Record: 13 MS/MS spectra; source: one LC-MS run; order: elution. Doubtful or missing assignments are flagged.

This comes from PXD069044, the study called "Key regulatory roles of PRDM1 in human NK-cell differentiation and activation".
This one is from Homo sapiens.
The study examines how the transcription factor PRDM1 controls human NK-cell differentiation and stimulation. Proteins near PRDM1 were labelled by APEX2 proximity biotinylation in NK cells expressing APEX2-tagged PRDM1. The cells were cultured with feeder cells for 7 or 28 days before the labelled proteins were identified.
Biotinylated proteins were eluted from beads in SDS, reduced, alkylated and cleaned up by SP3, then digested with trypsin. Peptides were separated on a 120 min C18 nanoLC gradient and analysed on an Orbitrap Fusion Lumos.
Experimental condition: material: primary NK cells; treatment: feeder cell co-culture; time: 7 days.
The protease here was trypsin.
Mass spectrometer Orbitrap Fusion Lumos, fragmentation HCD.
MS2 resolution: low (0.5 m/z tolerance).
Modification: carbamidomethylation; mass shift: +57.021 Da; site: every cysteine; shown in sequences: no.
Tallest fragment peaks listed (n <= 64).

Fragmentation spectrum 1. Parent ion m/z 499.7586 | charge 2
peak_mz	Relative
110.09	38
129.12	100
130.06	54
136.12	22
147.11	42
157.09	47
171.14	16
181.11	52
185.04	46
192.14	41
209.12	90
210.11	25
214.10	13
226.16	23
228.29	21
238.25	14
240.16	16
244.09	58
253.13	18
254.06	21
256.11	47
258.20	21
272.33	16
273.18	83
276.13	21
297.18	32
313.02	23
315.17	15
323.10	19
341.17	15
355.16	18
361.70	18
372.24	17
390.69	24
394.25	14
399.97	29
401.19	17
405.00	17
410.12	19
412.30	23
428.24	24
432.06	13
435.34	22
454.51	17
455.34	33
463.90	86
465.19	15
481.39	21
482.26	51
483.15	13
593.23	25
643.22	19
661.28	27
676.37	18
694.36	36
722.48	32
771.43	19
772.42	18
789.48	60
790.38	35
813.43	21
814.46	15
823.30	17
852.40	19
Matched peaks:
y1 +K: 147.11
y2 +E: 276.13
y5 +RDE: 676.37
y6 +L: 789.48
y7(2+) +H: 463.90
b2 +AH: 209.12
b5 +LRD: 593.23
b5(2+): 297.18
b6 +E: 722.48
y1-18: 129.12
y2-18: 258.20
y6-18: 771.43
a2: 181.11
imm(H): 110.09
y6+i: 790.38
Candidates, best first:
1. AHLRDEEK at M+1	99%
Mods: none | Molecular formula: C41H68N14O15 | Source protein: Granulysin (GNLY, P22749) | Position in protein: 34-41 | Measured neutral mass: 997.503 Da (M+1 peak)

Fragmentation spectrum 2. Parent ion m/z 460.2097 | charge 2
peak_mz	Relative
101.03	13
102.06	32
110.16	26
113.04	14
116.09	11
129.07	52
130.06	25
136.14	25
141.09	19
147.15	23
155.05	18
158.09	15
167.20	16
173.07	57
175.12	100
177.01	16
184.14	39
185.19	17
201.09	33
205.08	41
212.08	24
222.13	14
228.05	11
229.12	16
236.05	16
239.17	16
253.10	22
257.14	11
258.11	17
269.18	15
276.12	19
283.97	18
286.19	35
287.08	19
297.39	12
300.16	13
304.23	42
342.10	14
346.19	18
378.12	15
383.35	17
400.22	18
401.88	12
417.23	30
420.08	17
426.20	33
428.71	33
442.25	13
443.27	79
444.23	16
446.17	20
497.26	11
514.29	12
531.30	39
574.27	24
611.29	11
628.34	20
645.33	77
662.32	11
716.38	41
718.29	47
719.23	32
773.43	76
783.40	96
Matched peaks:
y1 +R: 175.12
y3 +GN: 346.19
y4 +P: 443.27
y4(2+): 222.13
y5 +M: 574.27
y7 +GS: 718.29
b2 +AE: 201.09
b3 +G: 258.11
y1-17: 158.09
a2: 173.07
y4+i: 444.23
Candidates, best first:
1. AEGSMPGNR at M+1	99%
Mods: none | Molecular formula: C35H59N13O14S | Source protein: T-box transcription factor TBX21 (TBX21, Q9UL17) | Position in protein: 210-218 | Measured neutral mass: 918.405 Da (M+1 peak)

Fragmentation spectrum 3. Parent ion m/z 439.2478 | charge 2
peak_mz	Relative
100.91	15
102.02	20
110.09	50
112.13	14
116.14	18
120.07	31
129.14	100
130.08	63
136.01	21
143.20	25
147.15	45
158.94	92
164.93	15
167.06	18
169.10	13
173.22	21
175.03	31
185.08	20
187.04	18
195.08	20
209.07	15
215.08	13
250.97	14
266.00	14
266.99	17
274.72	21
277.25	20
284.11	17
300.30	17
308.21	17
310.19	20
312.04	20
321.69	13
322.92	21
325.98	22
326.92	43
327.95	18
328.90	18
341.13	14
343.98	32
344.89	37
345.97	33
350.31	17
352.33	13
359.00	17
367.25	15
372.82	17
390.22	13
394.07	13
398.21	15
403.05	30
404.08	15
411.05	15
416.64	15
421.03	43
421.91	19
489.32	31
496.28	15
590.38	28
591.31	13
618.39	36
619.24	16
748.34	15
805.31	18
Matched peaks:
y1 +K: 147.15
b2 +EM(ox): 277.25
b4 +VI: 489.32
y1-18: 129.14
a1: 102.02
Candidates, best first:
1. EM(ox)VILAGK at M+1	25%
2. EGVM(ox)VAKK	5%
3. none of these	70%
More than one sequence is compatible with the scan.
Measured neutral mass: 876.481 Da (M+1 peak)

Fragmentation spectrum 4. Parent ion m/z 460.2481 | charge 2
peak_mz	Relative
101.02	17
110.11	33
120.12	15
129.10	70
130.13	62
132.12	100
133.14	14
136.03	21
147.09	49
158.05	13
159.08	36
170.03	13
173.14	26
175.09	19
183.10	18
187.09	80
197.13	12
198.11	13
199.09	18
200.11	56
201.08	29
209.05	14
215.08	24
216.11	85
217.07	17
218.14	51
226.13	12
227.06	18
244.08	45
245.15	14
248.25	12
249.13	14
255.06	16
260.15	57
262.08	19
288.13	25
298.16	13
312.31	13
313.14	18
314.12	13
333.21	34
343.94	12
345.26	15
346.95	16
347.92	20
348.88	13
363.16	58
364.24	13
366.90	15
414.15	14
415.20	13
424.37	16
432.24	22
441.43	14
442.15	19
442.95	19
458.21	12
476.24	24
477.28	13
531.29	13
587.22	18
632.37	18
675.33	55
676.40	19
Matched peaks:
y1 +K: 147.09
y2 +A: 218.14
y3 +D: 333.21
y4 +V: 432.24
y5 +V: 531.29
y6 +T: 632.37
b2 +TW: 288.13
b5 +TVV: 587.22
y1-18: 129.10
y2-18: 200.11
a2: 260.15
imm(W): 159.08
Candidates, best first:
1. TWTVVDAK	90%
Mods: none | Molecular formula: C42H66N10O13 | Measured neutral mass: 918.482 Da

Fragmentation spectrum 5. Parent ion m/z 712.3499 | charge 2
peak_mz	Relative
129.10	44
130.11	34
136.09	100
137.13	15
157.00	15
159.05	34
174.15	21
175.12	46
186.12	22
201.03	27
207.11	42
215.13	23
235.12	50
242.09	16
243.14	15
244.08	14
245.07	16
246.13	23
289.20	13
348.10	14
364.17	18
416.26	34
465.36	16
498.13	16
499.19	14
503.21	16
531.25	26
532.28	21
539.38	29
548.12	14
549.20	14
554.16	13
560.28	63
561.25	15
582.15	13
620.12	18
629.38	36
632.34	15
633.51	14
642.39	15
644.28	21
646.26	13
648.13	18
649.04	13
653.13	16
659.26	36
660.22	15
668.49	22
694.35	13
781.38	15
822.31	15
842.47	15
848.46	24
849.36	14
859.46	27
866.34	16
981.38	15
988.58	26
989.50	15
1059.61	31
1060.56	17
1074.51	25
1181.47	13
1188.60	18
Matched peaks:
y1 +R: 175.12
y3 +QL: 416.26
y4 +D: 531.25
y5 +I: 644.28
y7 +NT: 859.46
y8 +E: 988.58
y9 +A: 1059.61
y10 +E: 1188.60
b2 +YA: 235.12
b3 +E: 364.17
y7-17: 842.47
a2: 207.11
y8+i: 989.50
y9+i: 1060.56
Candidates, best first:
1. YAEAENTIDQLR at M+1	99%
Mods: none | Molecular formula: C60H95N17O23 | Source protein: Microtubule organization protein AKNA (AKNA, Q7Z591) | Position in protein: 457-468 | Measured neutral mass: 1422.685 Da (M+1 peak)

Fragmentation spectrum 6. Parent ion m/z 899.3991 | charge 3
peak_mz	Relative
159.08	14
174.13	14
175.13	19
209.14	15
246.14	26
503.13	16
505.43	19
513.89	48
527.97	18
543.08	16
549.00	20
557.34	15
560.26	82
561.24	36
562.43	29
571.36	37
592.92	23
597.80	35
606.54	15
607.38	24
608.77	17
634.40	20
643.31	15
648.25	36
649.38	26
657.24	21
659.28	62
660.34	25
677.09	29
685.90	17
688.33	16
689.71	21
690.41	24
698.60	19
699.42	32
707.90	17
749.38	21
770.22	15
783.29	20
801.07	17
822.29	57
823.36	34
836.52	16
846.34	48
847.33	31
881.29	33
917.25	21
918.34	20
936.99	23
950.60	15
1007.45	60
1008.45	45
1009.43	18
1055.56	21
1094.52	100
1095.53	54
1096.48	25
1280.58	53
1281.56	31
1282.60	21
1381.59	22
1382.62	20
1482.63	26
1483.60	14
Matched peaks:
y3 +VAG: 246.14
b10(2+): 527.97
b15(2+): 801.07
Candidates, best first:
1. TSTECASSTENSFVVSSSSVSNTTVAG	60%
2. none of these	40%
Measured neutral mass: 2695.175 Da

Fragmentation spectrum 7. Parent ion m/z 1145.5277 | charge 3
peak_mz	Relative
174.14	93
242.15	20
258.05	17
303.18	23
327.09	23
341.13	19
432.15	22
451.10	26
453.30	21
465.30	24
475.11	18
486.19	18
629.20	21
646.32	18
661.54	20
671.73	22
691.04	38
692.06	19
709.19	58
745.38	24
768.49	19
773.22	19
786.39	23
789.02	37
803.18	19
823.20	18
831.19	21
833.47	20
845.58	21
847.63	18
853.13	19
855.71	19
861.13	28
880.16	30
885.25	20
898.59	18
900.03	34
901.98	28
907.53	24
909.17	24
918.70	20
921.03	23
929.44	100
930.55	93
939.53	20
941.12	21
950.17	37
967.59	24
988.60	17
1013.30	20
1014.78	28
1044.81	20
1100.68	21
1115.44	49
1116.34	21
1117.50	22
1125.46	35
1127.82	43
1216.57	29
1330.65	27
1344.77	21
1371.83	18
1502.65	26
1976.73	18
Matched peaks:
y2 +QR: 303.18
y3 +E: 432.15
y6 +ALE: 745.38
y8 +PS: 929.44
y8(2+): 465.30
y10 +GE: 1115.44
y11 +T: 1216.57
y12 +N: 1330.65
y14 +GD: 1502.65
y18(2+): 988.60
b11: 939.53
b13 +GE: 1125.46
b3-18: 242.15
b4-18: 341.13
b23-18(2+): 1100.68
b15 or b29-18(2+): 1371.83
y10+i: 1116.34
Candidates, best first:
1. SATVKPGAVGAGEFVSPCESGDNTGEPSALEEQR at M+1	45%
2. SATVKPGAVGAGEFVSPCESGDN(deam)TGEPSALEEQR	5%
3. none of these	50%
The extra dalton could be deamidation or an isotope peak.
Measured neutral mass: 3433.561 Da (M+1 peak)

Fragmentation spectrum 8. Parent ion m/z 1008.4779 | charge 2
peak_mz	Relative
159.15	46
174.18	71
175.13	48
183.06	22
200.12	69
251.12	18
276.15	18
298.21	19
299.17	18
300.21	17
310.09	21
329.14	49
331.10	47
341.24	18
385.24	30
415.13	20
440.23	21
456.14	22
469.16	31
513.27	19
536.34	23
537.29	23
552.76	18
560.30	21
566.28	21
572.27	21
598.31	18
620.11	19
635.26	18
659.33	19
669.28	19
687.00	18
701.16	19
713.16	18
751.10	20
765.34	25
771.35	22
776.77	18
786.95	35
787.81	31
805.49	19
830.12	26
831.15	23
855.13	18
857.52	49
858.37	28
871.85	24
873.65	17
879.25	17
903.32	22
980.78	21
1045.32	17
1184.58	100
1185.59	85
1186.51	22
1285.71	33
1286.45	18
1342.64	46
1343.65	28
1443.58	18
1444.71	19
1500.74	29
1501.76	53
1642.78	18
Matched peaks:
y1 +R: 175.13
y2 +T: 276.15
y4 +FL: 536.34
y7 +YSA: 857.52
y10 +PTE: 1184.58
y11 +T: 1285.71
y12 +G: 1342.64
y13 +T: 1443.58
y14 +G: 1500.74
y14(2+): 751.10
b2 +AQ: 200.12
b3 +E: 329.14
b5 +WG: 572.27
b2-17: 183.06
imm(W): 159.15
y7+i: 858.37
y10+i: 1185.59
y12+i: 1343.65
y13+i: 1444.71
Candidates, best first:
1. AQEWGTGTPTEYSAFLTR at M+1	99%
Mods: none | Molecular formula: C90H131N23O30 | Source protein: Aryl hydrocarbon receptor repressor (AHRR, A9YTQ3) | Position in protein: 206-223 | Measured neutral mass: 2014.941 Da (M+1 peak)

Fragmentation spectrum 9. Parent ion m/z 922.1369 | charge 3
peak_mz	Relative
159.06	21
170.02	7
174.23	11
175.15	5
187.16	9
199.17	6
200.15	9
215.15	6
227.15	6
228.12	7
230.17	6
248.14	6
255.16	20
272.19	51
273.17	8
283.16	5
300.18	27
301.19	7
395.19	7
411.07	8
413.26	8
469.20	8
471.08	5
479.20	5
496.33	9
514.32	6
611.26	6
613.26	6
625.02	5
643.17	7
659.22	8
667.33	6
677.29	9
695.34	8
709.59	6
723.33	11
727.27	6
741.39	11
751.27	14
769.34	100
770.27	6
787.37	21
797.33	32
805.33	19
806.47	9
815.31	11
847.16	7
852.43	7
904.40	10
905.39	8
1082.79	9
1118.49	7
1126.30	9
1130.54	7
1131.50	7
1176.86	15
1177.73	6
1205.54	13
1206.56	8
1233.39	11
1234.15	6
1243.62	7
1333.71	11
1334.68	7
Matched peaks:
y2 +TK: 248.14
y4 +TF: 496.33
y5 +D: 611.26
y7 +GH: 805.33
y8 +V: 904.40
y10 +TL: 1118.49
y11 +S: 1205.54
y12 +K: 1333.71
y12(2+): 667.33
y20(2+): 1082.79
y23(2+) +LTS: 1233.39
b2 +WL: 300.18
b3 +L: 413.26
b4 +T: 514.32
y2-18: 230.17
y4-17: 479.20
b7-18: 741.39
a2: 272.19
b15-18(2+) or b15-17(2+): 815.31
y21(2+) or b21-18(2+): 1126.30
y22(2+) or b22-18(2+): 1176.86
imm(W): 159.06
y7+i: 806.47
y11+i: 1206.56
y12+i: 1334.68
Candidates, best first:
1. WLLTSGTTEANAWKSTLVGHDTFTK	99%
Mods: none | Molecular formula: C125H190N32O39 | Source protein: Streptavidin (P22629) | Position in protein: 132-156 | Measured neutral mass: 2763.389 Da

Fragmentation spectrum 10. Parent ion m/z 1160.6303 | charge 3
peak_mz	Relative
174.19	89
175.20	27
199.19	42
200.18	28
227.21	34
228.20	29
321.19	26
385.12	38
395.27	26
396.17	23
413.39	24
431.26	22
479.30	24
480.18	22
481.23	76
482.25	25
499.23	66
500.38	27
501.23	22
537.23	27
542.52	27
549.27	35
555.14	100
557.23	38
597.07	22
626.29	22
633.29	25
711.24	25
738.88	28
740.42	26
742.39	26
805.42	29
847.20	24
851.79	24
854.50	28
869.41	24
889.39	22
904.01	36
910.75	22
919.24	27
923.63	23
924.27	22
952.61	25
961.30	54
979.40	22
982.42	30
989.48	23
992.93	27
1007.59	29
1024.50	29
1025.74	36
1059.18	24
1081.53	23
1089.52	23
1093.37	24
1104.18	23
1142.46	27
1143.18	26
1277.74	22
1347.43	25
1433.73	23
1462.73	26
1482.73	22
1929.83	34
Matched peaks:
y17: 1929.83
y25(3+): 923.63
y2-17 or b7(2+): 321.19
Candidates, best first:
1. VLQGSVGATVNQGPLEVAQVFLAEIPADPKLYR	40%
2. none of these	60%
Measured neutral mass: 3478.869 Da

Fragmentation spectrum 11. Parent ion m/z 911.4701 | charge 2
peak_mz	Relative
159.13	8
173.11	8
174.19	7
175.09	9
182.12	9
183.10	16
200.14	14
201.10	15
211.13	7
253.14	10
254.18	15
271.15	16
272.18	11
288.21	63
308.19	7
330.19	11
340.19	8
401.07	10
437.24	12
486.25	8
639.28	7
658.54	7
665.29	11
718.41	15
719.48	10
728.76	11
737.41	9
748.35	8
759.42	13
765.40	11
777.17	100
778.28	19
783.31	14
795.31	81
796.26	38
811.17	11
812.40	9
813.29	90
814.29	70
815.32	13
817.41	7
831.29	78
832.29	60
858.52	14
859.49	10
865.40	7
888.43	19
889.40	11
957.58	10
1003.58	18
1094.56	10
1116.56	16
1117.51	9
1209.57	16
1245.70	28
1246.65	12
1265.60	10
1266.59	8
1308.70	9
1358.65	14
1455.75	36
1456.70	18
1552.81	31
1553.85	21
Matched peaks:
y1 +R: 175.09
y6: 658.54
y8 +AE: 858.52
y9 +V: 957.58
y10 +H: 1094.56
y11 +D: 1209.57
y12 +V: 1308.70
b2 +AE: 201.10
b3 +E: 330.19
b4 +A: 401.07
b8: 865.40
b12(2+): 639.28
y2-18: 254.18
b2-18: 183.10
a2: 173.11
a5: 486.25
y8+i: 859.49
Candidates, best first:
1. AEEALVDHVAELTATPR	90%
Mods: none | Molecular formula: C78H128N22O28 | Source protein: Unconventional myosin-Ig (MYO1G, B0I1T2) | Position in protein: 303-319 | Measured neutral mass: 1820.926 Da

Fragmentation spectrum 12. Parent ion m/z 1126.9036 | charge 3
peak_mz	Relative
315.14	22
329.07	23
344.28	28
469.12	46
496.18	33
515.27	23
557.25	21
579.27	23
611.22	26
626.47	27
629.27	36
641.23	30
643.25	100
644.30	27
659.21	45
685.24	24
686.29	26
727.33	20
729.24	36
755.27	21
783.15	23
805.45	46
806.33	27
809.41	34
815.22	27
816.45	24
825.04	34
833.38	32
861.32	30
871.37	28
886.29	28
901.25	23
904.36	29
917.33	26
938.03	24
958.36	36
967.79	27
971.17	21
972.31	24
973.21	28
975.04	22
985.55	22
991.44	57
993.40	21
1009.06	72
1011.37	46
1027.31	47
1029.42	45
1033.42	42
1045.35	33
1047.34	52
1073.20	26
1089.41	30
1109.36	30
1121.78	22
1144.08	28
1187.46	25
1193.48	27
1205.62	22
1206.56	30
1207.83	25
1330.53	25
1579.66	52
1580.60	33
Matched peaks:
y8: 886.29
y17(2+): 991.44
y18(2+) +L: 1047.34
b4: 557.25
b5 +Q: 685.24
b11(2+): 643.25
b15(2+): 871.37
Candidates, best first:
1. WEIKQMIAANVLSKEEFPDFDEETGILPK at M+1	55%
2. none of these	45%
Measured neutral mass: 3377.689 Da (M+1 peak)

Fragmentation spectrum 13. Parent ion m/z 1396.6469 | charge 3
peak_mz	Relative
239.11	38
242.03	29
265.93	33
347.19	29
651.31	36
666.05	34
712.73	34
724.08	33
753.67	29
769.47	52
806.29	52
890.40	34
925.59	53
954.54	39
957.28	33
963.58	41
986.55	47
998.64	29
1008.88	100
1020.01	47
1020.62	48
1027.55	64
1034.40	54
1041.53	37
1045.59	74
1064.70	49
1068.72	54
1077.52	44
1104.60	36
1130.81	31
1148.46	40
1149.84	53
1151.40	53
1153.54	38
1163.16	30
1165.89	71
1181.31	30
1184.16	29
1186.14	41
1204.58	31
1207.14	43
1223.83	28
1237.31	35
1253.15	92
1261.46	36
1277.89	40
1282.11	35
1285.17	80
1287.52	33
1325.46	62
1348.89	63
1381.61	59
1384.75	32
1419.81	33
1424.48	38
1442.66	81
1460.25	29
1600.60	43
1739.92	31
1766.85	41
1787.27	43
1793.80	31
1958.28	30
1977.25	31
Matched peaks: -
Candidates, best first: not identified
Measured neutral mass: 4186.919 Da